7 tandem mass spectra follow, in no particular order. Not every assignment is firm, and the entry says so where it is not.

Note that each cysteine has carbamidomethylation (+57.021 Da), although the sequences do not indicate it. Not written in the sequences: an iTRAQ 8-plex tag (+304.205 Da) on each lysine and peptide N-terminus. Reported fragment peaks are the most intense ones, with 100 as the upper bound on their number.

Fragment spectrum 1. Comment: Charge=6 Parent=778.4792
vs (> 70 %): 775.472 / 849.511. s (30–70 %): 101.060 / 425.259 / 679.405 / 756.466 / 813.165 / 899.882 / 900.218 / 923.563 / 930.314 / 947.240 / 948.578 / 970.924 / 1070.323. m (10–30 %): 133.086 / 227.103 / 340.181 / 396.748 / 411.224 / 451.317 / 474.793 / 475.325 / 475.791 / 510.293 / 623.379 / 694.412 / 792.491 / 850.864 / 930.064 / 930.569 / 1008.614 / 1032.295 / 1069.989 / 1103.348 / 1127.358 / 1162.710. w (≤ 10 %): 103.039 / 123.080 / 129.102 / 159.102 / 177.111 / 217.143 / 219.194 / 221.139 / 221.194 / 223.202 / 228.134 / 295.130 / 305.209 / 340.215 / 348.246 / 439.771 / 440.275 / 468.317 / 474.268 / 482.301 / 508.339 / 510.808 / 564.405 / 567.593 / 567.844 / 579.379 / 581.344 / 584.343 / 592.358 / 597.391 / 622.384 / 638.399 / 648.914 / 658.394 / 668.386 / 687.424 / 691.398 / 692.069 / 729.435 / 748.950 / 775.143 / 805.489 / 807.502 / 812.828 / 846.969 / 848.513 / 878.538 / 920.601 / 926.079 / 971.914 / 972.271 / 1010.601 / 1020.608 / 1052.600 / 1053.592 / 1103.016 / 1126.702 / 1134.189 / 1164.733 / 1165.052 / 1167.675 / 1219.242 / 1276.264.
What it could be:
#1 GLFGLGVPELAVIAIAAAFLLGPQKLAELGKDAGK picked at isotope +1, probability 0.99
Annotation: 849.511 [b_6], 775.472 [y_14^3], 900.218 [y_17^3 iso1], 948.578 [b_7], 679.405 [b_4], 756.466 [y_13^3], 1070.323 [y_23^3 iso1], 947.240 [y_19^3], 970.924 [y_20^3], 923.563 [y_18^3], 813.165 [y_15^3], 899.882 [y_17^3], 411.224 [PELA internal], 930.569 [b_7-H2O], 1032.295 [y_22^3], 694.412 [y_4], 510.293 [PELAV internal], 1008.614 [y_21^3], 850.864 [y_16^3], 227.103 [PE internal], 623.379 [PELAVI internal], 1103.348 [y_24^3 iso1], 1069.989 [y_23^3], 792.491 [b_5], 451.317 [y_1], 1162.710 [y_14^2], 475.325 [b_2], 622.384 [b_3], 592.358 [y_6^2], 748.950 [y_9^2], 1134.189 [y_13^2], 1126.702 [y_5], 1219.242 [y_15^2], 1103.016 [y_24^3], 579.379 [y_3], 648.914 [y_7^2], 508.339 [y_2], 805.489 [y_10^2], 228.134 [GLG internal]

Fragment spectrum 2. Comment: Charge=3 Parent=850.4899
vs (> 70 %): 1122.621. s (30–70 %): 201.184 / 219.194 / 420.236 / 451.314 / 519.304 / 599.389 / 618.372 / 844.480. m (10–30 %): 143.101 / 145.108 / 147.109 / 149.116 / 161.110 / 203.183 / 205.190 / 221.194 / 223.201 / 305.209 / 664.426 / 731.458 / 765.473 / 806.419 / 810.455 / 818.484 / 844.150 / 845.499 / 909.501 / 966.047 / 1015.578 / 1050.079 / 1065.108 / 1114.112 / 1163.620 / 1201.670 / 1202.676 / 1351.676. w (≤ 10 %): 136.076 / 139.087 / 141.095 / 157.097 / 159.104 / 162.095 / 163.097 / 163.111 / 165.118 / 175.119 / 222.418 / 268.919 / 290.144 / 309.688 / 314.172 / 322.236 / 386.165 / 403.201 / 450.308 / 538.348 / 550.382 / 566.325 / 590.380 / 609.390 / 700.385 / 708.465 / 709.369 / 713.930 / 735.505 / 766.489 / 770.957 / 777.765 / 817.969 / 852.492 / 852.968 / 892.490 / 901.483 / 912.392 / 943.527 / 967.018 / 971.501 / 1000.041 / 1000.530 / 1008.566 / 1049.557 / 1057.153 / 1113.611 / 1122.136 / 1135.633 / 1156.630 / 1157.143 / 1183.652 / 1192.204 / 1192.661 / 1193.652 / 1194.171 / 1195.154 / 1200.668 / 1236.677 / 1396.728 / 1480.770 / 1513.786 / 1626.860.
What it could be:
#1 DVVINYNNDKTNVK picked at isotope +1, probability 0.99
Annotation: 1122.621 [b_7], 420.236 [b_1], 618.372 [b_3], 451.314 [y_1], 599.389 [y_5^2], 844.480 [parent-NH3^3], 519.304 [b_2], 731.458 [b_4], 845.499 [b_5], 305.209 [tag ion], 844.150 [parent-H2O^3], 1065.108 [y_13^2], 765.473 [y_4], 909.501 [y_10^2], 1351.676 [b_9], 1015.578 [y_12^2], 966.047 [y_11^2], 664.426 [y_3], 1008.566 [b_6], 1000.041 [b_12^2], 550.382 [y_2], 1049.557 [b_13^2], 136.076 [Imm-Y], 892.490 [b_10^2], 590.380 [a_3], 713.930 [y_7^2], 1236.677 [b_8], 770.957 [y_8^2], 852.492 [y_9^2]

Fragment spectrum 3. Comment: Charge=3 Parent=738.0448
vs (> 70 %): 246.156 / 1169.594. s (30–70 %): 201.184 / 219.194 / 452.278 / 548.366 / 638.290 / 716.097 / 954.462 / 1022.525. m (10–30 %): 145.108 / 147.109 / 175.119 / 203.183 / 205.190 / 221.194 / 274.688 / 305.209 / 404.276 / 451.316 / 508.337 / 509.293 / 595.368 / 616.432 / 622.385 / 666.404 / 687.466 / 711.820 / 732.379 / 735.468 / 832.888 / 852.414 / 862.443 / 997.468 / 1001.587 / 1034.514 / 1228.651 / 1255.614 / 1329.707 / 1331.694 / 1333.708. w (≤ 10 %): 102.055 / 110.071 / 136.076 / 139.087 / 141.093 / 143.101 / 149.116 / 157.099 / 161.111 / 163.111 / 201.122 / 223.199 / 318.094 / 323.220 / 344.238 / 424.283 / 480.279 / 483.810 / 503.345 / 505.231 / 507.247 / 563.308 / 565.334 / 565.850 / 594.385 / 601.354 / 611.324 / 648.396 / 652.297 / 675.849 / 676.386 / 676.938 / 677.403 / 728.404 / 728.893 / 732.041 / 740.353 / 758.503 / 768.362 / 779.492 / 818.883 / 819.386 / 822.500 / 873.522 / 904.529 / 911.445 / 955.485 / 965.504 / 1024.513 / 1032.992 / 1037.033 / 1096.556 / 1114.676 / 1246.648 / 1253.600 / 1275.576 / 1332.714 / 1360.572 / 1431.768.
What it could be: none found

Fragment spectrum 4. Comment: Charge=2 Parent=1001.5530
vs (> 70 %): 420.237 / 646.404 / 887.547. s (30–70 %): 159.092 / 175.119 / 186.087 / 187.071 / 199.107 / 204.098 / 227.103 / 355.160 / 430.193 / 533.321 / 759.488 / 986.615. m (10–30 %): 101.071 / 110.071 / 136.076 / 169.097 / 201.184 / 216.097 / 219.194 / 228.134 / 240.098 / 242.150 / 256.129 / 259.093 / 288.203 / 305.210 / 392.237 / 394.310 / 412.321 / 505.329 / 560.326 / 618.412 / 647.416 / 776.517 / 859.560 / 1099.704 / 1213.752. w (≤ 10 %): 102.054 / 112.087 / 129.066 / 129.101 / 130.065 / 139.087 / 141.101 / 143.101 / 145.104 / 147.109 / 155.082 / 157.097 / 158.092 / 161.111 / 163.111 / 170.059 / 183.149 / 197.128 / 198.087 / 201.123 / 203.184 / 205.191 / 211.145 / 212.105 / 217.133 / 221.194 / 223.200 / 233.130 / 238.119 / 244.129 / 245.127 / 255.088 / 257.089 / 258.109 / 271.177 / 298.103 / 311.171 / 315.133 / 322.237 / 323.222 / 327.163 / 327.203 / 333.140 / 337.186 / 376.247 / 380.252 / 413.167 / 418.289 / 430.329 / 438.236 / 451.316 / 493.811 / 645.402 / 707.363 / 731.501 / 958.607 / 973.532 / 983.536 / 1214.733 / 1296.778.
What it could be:
#1 DLLLQVLNTAWPEQG picked at isotope +1, probability 0.98
Annotation: 646.404 [b_3], 887.547 [b_5], 420.237 [b_1], 759.488 [b_4], 227.103 [PE internal], 533.321 [b_2], 430.193 [y_4], 199.107 [PE-CO internal], 204.098 [y_2], 187.071 [y_2-NH3], 986.615 [b_6], 159.092 [Imm-W], 186.087 [y_2-H2O], 355.160 [PEQ internal], 240.098 [EQ-H2O internal], 101.071 [Imm-Q], 1099.704 [b_7], 305.210 [tag ion], 505.329 [a_2], 618.412 [a_3], 216.097 [NT internal], 1213.752 [b_8], 228.134 [QV internal], 392.237 [a_1], 242.150 [LQ internal], 327.203 [VLN internal], 333.140 [y_3], 413.167 [y_4-NH3], 315.133 [y_3-H2O], 102.054 [Imm-E], 198.087 [NT-H2O internal], 258.109 [EQ internal], 1296.778 [b_9-H2O]

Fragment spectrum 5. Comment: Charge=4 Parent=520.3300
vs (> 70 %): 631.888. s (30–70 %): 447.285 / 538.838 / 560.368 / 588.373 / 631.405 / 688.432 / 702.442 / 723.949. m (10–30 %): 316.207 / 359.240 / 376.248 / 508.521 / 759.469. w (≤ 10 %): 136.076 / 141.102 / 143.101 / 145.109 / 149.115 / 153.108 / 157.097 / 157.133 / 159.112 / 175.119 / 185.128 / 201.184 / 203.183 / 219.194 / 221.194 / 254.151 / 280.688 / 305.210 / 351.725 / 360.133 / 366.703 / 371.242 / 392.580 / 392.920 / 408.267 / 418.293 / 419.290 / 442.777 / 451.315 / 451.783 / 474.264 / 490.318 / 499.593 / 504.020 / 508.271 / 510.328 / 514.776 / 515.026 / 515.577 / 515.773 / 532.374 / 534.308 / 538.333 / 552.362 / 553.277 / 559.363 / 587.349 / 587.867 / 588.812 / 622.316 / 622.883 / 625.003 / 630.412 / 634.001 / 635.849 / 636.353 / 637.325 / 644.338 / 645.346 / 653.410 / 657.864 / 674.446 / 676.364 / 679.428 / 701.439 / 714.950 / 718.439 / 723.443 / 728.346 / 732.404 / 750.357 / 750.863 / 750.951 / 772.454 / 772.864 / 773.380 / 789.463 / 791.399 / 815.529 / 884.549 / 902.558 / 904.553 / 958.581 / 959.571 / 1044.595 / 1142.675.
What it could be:
#1 AALAALSVGKLDAIR picked at isotope +1, probability 0.99
Annotation: 631.888 [y_9^2], 538.838 [y_7^2], 702.442 [b_5], 447.285 [b_2], 688.432 [y_10^2], 631.405 [b_4], 560.368 [b_3], 723.949 [y_11^2], 588.373 [y_8^2], 759.469 [y_12^2], 376.248 [b_1], 359.240 [y_3], 587.349 [y_5], 510.328 [y_6^2], 175.119 [y_1], 305.210 [tag ion], 884.549 [b_7-H2O], 474.264 [y_4], 157.133 [AL-CO internal], 419.290 [a_2], 622.883 [y_9-H2O^2], 815.529 [b_6], 750.951 [y_12-NH3^2], 714.950 [y_11-H2O^2], 532.374 [a_3], 679.428 [y_10-H2O^2], 185.128 [AL internal], 392.580 [y_8^3], 902.558 [b_7], 718.439 [GKLD internal], 515.577 [parent-H2O^4], 674.446 [a_5], 157.097 [VG internal]

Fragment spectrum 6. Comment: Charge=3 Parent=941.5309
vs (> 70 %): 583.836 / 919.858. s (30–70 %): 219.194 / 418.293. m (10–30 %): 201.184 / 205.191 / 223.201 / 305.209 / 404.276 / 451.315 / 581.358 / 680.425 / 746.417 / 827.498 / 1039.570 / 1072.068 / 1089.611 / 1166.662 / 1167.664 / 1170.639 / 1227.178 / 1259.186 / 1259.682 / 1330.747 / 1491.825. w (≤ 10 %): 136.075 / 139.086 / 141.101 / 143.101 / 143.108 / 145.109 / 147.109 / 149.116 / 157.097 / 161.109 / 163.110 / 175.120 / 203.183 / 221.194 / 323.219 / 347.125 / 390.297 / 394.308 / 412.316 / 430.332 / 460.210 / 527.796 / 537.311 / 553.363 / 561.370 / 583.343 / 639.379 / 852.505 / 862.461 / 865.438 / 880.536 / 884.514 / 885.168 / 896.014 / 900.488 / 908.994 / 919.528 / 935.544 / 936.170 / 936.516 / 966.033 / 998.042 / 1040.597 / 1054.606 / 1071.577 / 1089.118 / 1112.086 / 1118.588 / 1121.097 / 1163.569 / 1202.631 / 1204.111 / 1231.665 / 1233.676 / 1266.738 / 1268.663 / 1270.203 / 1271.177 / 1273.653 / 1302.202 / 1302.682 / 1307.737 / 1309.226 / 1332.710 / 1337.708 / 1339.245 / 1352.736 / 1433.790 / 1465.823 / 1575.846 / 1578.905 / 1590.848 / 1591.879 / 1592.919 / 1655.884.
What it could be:
#1 LYVFGM(ox)SLVPLDIREESTK picked at isotope +1, probability 0.99
Annotation: 919.858 [parent-CH4SO^3], 583.836 [y_7^2], 418.293 [b_1], 1491.825 [y_10], 680.425 [b_3], 581.358 [b_2], 305.209 [tag ion], 746.417 [y_10^2], 451.315 [y_1], 1166.662 [y_7], 1167.664 [b_8-CH4SO], 1039.570 [y_16-CH4SO^2], 1170.639 [y_18-CH4SO^2], 1330.747 [b_9], 827.498 [b_4], 966.033 [y_15-CH4SO^2], 1202.631 [y_18^2], 998.042 [y_15^2], 553.363 [a_2], 1121.097 [y_17^2], 390.297 [a_1], 1231.665 [b_8], 1266.738 [b_9-CH4SO], 1071.577 [y_16^2], 1118.588 [b_7], 896.014 [y_13^2], 884.514 [b_5], 852.505 [y_12^2], 1655.884 [b_12], 1112.086 [y_17-H2O^2], 136.075 [Imm-Y]

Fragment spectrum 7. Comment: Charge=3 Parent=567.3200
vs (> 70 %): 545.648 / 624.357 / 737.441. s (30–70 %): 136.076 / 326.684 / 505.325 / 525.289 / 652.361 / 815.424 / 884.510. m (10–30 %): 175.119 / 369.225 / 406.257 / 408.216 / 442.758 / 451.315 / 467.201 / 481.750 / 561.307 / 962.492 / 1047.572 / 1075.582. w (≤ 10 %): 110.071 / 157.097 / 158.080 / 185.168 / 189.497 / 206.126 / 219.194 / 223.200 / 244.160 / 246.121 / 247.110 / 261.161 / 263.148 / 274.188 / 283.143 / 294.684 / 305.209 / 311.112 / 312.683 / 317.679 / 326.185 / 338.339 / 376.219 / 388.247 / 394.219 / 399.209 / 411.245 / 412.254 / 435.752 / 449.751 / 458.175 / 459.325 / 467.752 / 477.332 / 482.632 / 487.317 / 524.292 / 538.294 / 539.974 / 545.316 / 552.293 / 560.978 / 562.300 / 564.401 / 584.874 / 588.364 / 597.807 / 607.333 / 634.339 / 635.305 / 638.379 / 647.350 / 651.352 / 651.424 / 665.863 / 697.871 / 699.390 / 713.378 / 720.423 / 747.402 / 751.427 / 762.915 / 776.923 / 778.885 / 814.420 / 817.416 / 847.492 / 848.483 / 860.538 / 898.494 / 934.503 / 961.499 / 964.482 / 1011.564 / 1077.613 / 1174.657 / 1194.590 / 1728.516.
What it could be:
#1 TVM(ox)YFLVNHVR picked at isotope +1, probability 0.99
Annotation: 545.648 [parent-CH4SO^3], 737.441 [y_6], 624.357 [y_5], 652.361 [b_3], 815.424 [b_4], 525.289 [y_4], 136.076 [Imm-Y], 505.325 [b_2], 884.510 [y_7], 1047.572 [y_8], 962.492 [b_5], 442.758 [y_7^2], 561.307 [parent-NH3^3], 369.225 [y_6^2], 406.257 [b_1], 1075.582 [b_6], 175.119 [y_1], 597.807 [y_9^2], 524.292 [y_8^2], 411.245 [y_3], 312.683 [y_5^2], 274.188 [y_2], 588.364 [b_3-CH4SO], 751.427 [b_4-CH4SO], 560.978 [parent-H2O^3], 898.494 [b_5-CH4SO], 487.317 [b_2-H2O], 477.332 [a_2], 394.219 [y_3-NH3], 263.148 [y_4^2], 713.378 [b_9^2], 110.071 [Imm-H], 607.333 [y_5-NH3], 720.423 [y_6-NH3], 1194.590 [y_9], 762.915 [b_10^2], 458.175 [M(ox)YF internal], 1174.657 [b_7], 647.350 [y_10^2], 247.110 [VM(ox) internal], 934.503 [a_5], 206.126 [y_3^2], 261.161 [FL internal]

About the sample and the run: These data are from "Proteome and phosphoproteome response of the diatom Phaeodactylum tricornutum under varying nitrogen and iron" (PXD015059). Species sampled: Phaeodactylum tricornutum. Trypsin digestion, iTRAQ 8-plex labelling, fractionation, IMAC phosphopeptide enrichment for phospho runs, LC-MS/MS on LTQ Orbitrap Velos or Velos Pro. Digest: trypsin. For these measurements the instrument was LTQ Orbitrap Velos.